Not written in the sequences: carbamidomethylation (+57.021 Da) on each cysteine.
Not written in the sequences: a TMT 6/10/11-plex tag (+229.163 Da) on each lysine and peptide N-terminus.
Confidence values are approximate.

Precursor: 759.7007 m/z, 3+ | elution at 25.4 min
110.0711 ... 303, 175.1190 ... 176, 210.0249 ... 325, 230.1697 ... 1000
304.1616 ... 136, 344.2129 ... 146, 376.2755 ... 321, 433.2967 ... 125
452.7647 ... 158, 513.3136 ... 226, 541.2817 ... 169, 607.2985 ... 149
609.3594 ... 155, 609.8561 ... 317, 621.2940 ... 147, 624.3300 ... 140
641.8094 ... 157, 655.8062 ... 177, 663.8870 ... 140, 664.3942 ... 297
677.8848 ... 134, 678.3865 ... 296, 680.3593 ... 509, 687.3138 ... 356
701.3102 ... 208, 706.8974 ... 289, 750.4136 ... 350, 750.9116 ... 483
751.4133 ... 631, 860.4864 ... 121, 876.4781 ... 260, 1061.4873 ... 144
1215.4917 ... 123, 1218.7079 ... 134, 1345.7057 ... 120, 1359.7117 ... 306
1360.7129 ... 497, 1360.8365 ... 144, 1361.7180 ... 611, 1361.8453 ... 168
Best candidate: KSCCSCCPVGCSK
How sure: 90%
Theoretical neutral mass: 2276.0813 Da | Precursor mass error: -0.4 ppm | Share of listed intensity explained: 25% | Cleavages seen: 5 of 12 | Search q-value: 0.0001 | From protein: Metallothionein-1 (Mt1, P02802) | Protein positions: 31-43 | Taxon: Mus musculus | Order not fixed by the main ion series: K1-S5, P8-V9, G10-S12
Marked peaks:
110.0711 ... 303 "none", 175.1190 ... 176 "none", 210.0249 ... 325 "none", 230.1697 ... 1000 "intact tag"
304.1616 ... 136 "none", 344.2129 ... 146 "none", 376.2755 ... 321 "y1", 433.2967 ... 125 "none"
452.7647 ... 158 "none", 513.3136 ... 226 "none", 541.2817 ... 169 "b5++", 607.2985 ... 149 "none"
609.3594 ... 155 "none", 609.8561 ... 317 "none", 621.2940 ... 147 "b6++", 624.3300 ... 140 "none"
641.8094 ... 157 "none", 655.8062 ... 177 "none", 663.8870 ... 140 "none", 664.3942 ... 297 "none"
677.8848 ... 134 "none", 678.3865 ... 296 "none", 680.3593 ... 509 "y4", 687.3138 ... 356 "none"
701.3102 ... 208 "b7++", 706.8974 ... 289 "none", 750.4136 ... 350 "none", 750.9116 ... 483 "none"
751.4133 ... 631 "none", 860.4864 ... 121 "none", 876.4781 ... 260 "y6", 1061.4873 ... 144 "none"
1215.4917 ... 123 "none", 1218.7079 ... 134 "none", 1345.7057 ... 120 "none", 1359.7117 ... 306 "none"
1360.7129 ... 497 "none", 1360.8365 ... 144 "none", 1361.7180 ... 611 "none", 1361.8453 ... 168 "none"

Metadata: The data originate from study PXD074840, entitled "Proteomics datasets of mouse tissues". Organism(s): Mus musculus. The digest was prepared with trypsin. Fragmentation was carried out by HCD, with Orbitrap Exploris 240 as the instrument.